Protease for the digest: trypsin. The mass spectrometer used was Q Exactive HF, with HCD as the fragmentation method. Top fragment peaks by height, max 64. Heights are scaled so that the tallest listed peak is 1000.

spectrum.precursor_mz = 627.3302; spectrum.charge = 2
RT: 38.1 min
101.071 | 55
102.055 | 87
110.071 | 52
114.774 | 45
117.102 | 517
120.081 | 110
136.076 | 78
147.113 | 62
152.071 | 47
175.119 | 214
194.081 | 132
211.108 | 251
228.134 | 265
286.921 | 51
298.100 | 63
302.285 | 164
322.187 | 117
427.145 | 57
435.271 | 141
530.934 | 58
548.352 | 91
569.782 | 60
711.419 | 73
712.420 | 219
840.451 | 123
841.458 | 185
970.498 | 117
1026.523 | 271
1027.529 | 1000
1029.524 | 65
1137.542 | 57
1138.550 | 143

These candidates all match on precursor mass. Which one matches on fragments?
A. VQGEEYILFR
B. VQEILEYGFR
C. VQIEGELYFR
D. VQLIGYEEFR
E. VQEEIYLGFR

Choice A (VQGEEYILFR). Count of matched b and y ions: 8 for A, 4 for B, 4 for C, 4 for D and 4 for E.

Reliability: 99%
Marked peaks: 1026.523 -> y8; 228.134 -> b2; 211.108 -> b2-NH3; 175.119 -> y1; 435.271 -> y3; 840.451 -> y6; 322.187 -> y2; 120.081 -> imm(F); 548.352 -> y4; 102.055 -> imm(E); 136.076 -> imm(Y); 711.419 -> y5; 101.071 -> imm(Q)